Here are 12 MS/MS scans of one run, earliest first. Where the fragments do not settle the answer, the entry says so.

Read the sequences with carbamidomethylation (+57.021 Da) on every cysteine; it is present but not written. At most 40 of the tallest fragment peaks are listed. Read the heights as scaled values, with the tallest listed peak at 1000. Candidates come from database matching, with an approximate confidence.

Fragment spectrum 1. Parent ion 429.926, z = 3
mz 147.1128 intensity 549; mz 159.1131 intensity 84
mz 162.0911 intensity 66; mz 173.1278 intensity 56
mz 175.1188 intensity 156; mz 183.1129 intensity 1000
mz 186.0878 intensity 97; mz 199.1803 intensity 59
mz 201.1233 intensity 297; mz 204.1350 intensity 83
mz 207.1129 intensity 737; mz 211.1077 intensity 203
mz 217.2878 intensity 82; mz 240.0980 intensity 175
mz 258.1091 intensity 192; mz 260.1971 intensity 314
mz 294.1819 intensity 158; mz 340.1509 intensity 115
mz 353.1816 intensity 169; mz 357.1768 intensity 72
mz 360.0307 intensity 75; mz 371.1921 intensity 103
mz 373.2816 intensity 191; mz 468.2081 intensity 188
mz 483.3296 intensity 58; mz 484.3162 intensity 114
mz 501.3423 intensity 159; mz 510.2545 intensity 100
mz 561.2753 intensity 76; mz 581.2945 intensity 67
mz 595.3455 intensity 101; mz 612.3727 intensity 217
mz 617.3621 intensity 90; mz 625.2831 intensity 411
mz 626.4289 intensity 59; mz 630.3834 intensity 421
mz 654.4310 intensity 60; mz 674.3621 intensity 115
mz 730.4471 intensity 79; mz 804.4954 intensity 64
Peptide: VSPTVTSTVLKR
Probability correct: 0.60
Other candidates: nothing close
What each peak is: 159.11 is a(2); 175.12 is y(1); 804.50 is y(7)

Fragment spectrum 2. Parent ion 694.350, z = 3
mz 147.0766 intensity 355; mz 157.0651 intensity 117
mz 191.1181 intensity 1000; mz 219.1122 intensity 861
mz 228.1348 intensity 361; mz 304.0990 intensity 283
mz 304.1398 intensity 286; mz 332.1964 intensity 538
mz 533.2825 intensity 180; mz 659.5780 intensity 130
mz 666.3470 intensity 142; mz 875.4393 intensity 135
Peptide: AFLASPEHMNRPINGNGKQ
Probability correct: 0.60
Other candidates: nothing close
What each peak is: 147.08 is y(1); 191.12 is a(2); 219.11 is b(2); 228.13 is IN internal; 332.20 is b(3); 875.44 is b(16)^2+

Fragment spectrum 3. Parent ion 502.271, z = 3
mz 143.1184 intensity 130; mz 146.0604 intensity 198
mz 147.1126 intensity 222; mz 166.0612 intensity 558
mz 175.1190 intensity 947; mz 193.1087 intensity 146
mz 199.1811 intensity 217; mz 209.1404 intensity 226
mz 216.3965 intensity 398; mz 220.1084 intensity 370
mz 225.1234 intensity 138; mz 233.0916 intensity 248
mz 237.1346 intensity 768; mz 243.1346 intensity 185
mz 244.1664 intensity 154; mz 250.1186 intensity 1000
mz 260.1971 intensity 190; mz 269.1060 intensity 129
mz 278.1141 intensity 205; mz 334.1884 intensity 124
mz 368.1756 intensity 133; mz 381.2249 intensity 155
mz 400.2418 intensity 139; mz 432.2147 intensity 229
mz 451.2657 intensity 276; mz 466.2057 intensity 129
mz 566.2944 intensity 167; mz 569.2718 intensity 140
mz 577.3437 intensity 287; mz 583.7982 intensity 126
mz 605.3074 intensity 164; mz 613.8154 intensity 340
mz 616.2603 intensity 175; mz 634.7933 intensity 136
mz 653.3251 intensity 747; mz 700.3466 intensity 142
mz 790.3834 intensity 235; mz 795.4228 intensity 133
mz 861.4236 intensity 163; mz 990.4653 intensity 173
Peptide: LLTQDEVEPVHPK
Probability correct: 0.90
Other candidates: nothing close
Molecular formula: C67H109N17O22
Matched intensity: 11%
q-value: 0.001
Taxon: Bos taurus
Order taken from the database: L1-E6, V7-E8, P9-V10
What each peak is: 147.11 is y(1); 199.18 is a(2); 244.17 is y(2); 381.22 is y(3); 577.34 is y(5); 700.35 is b(6)

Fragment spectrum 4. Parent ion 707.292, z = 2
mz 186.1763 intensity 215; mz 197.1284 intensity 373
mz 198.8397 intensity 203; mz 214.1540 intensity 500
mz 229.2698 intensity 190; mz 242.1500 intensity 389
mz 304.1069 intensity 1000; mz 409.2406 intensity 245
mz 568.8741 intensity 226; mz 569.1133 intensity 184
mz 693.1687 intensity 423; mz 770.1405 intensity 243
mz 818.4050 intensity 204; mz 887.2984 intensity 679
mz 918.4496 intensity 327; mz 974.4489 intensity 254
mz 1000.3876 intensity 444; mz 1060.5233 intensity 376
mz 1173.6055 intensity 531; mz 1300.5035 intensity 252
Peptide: IMDCVGCDKCR
Probability correct: 0.60
Other candidates: nothing close
What each peak is: 1300.50 is y(10)

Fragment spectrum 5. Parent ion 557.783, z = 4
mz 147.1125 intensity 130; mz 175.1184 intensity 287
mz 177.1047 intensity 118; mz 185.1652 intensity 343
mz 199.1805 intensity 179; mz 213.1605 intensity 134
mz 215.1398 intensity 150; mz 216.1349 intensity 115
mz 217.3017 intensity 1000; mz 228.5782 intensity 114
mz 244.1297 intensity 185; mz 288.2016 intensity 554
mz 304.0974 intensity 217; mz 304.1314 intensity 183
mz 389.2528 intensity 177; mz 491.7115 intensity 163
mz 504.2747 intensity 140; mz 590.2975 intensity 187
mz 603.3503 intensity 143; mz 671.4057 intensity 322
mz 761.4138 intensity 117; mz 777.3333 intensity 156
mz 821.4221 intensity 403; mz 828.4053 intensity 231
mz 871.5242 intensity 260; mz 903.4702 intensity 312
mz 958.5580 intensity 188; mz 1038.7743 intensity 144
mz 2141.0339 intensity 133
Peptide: RTGEVDREVHEVSMVDITR
Probability correct: 0.90
Other candidates: nothing close
Molecular formula: C91H154N30O33S
Matched intensity: 27%
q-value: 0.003
Taxon: Bos taurus
Order taken from the database: R1-H10, E11-V12, S13-M14, I17-T18
What each peak is: 175.12 is y(1); 244.13 is y(4)-NH3^2+; 389.25 is y(3); 504.27 is y(4); 590.30 is b(10)^2+; 603.35 is y(5); 821.42 is y(7); 903.47 is y(8)-NH3

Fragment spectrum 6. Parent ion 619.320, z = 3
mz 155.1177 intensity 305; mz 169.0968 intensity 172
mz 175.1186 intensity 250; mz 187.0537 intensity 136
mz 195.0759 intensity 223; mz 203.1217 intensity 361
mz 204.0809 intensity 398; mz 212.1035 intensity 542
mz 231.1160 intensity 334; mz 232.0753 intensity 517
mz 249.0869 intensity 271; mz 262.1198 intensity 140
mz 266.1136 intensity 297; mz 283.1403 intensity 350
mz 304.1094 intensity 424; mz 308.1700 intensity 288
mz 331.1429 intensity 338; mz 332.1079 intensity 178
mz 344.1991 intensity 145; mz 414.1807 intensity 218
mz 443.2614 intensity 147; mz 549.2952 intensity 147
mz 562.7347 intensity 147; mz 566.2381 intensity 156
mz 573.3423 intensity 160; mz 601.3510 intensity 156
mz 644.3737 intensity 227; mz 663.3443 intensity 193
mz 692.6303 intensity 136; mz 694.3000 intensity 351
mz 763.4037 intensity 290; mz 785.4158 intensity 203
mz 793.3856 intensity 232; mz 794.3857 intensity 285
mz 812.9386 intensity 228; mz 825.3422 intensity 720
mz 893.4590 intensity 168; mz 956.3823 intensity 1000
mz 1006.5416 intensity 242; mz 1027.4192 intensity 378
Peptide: CAVTVLDNDALAQRPGR
Probability correct: 0.90
Other candidates: nothing close
Molecular formula: C76H130N26O26S
Matched intensity: 23%
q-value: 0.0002
Taxon: Bos taurus
Order taken from the database: C1-A2, T4-V5, L6-D7, N8-G16
What each peak is: 175.12 is y(1); 204.08 is a(2); 232.08 is b(2); 331.14 is b(3); 414.18 is b(4)-H2O; 549.30 is y(10)^2+; 663.34 is y(12)^2+; 763.40 is y(14)^2+; 812.94 is y(15)^2+
Looks chimeric with: NPAMMQEMMR (2+), giving 212.10 is b(2); 283.14 is b(3); 566.24 is y(4); 694.30 is y(5); 825.34 is y(6); 956.38 is y(7); 1027.42 is y(8)

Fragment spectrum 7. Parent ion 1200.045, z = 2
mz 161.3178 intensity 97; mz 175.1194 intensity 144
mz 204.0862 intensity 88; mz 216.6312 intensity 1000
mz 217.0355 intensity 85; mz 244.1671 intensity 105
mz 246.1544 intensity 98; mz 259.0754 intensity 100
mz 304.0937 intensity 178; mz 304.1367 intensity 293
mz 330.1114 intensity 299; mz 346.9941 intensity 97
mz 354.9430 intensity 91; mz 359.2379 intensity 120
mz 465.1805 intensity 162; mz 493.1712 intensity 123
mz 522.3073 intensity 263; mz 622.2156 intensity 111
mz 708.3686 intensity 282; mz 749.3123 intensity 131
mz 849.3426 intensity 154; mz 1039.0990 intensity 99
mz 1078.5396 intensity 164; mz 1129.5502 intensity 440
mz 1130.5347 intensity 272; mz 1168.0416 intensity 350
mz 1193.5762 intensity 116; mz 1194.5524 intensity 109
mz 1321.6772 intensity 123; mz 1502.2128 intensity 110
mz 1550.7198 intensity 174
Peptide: (-17.03)-QM(+15.99)AYENLNDKDQELGEYLAR
Probability correct: 0.99
Other candidates: nothing close
Molecular formula: C102H155N27O38S
Matched intensity: 47%
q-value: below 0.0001
Taxon: Bos taurus
Order taken from the database: Q1-M2, N6-L7, N8-D9, Q12-L14, G15-E16
What each peak is: 175.12 is y(1); 246.15 is y(2); 259.08 is b(2); 330.11 is b(3); 359.24 is y(3); 465.18 is a(4); 493.17 is b(4); 522.31 is y(4); 622.22 is b(5); 708.37 is y(6); 849.34 is b(7); 1078.54 is y(9); 1168.04 is precursor-CH4SO^2+; 1193.58 is y(10); 1321.68 is y(11); 1550.72 is y(13)

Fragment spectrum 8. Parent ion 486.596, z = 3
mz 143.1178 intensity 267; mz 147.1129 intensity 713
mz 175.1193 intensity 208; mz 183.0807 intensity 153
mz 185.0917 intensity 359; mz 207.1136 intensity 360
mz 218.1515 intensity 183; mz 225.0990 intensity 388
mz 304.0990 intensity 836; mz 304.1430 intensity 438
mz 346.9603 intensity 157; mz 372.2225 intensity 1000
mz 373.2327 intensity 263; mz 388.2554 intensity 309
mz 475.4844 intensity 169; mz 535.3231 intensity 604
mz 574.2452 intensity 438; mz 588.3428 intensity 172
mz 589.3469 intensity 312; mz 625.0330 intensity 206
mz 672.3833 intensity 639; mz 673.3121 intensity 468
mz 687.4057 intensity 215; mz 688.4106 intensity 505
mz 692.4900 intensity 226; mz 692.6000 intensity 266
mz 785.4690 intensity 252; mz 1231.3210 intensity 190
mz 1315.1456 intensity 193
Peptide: HSFMAVIHFAGLK
Probability correct: 0.99
Other candidates: nothing close
Molecular formula: C69H104N18O15S
Matched intensity: 36%
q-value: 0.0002
Taxon: Bos taurus
Order taken from the database: H1-S2, F3-A5, A10-L12
What each peak is: 147.11 is y(1); 225.10 is b(2); 388.26 is y(4); 535.32 is y(5); 574.25 is b(5); 672.38 is y(6); 673.31 is b(6); 785.47 is y(7)

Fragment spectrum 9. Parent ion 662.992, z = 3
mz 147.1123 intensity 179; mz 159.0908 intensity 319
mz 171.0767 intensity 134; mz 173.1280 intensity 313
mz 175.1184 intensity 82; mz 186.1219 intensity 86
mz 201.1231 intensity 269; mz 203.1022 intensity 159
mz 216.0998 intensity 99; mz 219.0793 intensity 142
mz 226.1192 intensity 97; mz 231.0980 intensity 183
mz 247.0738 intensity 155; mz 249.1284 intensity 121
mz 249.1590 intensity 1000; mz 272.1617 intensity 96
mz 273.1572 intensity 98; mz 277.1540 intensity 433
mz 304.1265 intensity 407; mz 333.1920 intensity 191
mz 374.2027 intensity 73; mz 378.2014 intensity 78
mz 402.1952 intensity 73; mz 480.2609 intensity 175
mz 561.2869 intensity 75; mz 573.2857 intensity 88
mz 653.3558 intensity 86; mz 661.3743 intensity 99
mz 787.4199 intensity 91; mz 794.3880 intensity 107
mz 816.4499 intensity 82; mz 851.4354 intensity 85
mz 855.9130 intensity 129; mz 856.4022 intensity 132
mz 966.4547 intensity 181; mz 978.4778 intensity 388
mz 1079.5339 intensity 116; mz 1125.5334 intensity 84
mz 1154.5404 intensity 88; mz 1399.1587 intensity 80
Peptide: YLTETSGKEPTWNFWK
Probability correct: 0.90
Other candidates: nothing close
Molecular formula: C94H131N21O27
Matched intensity: 52%
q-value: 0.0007
Taxon: Bos taurus
Order taken from the database: Y1-L2, E4-E9, P10-N13
What each peak is: 147.11 is y(1); 159.09 is imm. W; 186.12 is GK internal; 203.10 is TE-CO internal; 231.10 is TE internal; 249.16 is a(2); 273.16 is SGK internal; 277.15 is b(2); 333.19 is y(2); 374.20 is TSGK internal; 378.20 is b(3); 402.20 is SGKE internal; 480.26 is y(3); 855.91 is y(14)^2+; 978.48 is y(7)

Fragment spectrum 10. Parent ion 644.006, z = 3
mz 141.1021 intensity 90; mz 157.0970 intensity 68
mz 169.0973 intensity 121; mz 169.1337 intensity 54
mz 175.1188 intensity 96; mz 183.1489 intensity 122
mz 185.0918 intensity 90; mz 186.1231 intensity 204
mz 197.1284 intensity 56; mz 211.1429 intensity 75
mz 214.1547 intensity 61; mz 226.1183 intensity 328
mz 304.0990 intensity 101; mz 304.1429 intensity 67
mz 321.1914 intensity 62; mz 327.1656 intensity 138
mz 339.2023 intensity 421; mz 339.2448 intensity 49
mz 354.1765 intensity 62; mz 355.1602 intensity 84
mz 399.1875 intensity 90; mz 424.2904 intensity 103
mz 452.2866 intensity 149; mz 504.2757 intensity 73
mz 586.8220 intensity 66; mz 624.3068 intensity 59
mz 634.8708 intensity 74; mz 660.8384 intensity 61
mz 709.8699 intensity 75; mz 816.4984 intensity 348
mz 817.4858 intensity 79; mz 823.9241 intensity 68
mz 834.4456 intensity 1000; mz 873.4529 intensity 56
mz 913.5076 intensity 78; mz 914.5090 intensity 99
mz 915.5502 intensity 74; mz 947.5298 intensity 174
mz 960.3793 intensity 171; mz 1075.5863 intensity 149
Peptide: SPVDLVTGGISPVRDFDR
Probability correct: 0.90
Other candidates: nothing close
Molecular formula: C84H136N24O28
Matched intensity: 10%
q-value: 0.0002
Taxon: Bos taurus
Order taken from the database: S1-P2, V6-D17
What each peak is: 157.10 is a(2); 175.12 is y(1); 185.09 is b(2); 399.19 is b(4); 709.87 is y(13)^2+; 823.92 is y(15)^2+; 873.45 is y(16)^2+

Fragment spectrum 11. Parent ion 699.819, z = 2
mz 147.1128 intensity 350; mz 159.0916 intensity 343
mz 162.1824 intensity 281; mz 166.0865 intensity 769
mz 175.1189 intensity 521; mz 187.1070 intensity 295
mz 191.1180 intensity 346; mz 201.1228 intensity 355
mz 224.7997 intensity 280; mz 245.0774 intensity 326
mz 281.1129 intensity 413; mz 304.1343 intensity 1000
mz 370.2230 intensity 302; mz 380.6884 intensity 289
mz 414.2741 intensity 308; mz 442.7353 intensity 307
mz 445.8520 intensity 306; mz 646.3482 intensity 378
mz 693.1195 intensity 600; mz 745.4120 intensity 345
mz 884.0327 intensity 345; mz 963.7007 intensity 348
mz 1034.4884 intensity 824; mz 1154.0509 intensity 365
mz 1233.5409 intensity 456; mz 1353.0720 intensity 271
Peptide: RVFGWVEDEDF
Probability correct: 0.90
Other candidates: nothing close
Molecular formula: C65H87N15O20
Matched intensity: 25%
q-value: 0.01
Taxon: Bos taurus
Order taken from the database: R1-W5, E7-E9
What each peak is: 159.09 is imm. W; 166.09 is y(1); 281.11 is y(2); 646.35 is b(5); 745.41 is b(6); 1233.54 is b(10)

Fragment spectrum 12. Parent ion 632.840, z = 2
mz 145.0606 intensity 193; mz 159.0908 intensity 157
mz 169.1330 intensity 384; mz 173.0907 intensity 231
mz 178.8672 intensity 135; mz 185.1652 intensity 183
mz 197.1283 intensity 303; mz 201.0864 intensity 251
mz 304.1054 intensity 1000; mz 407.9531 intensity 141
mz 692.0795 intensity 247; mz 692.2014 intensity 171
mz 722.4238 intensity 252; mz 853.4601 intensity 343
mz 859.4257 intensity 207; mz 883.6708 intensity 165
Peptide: SGAPVMSLLSFR
Probability correct: 0.90
Other candidates: nothing close
Molecular formula: C56H93N15O16S
Matched intensity: 18%
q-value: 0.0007
Order taken from the database: S1-G2, A3-V5, S7-R12
What each peak is: 145.06 is b(2); 722.42 is y(6); 853.46 is y(7)

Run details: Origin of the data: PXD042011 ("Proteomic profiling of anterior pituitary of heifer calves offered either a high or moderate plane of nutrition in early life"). Sample organism: Bos taurus. The sample: material: anterior pituitary; time: 21 weeks of age. The protease here was trypsin. MS2 spectra: HCD, acquired on Q Exactive HF.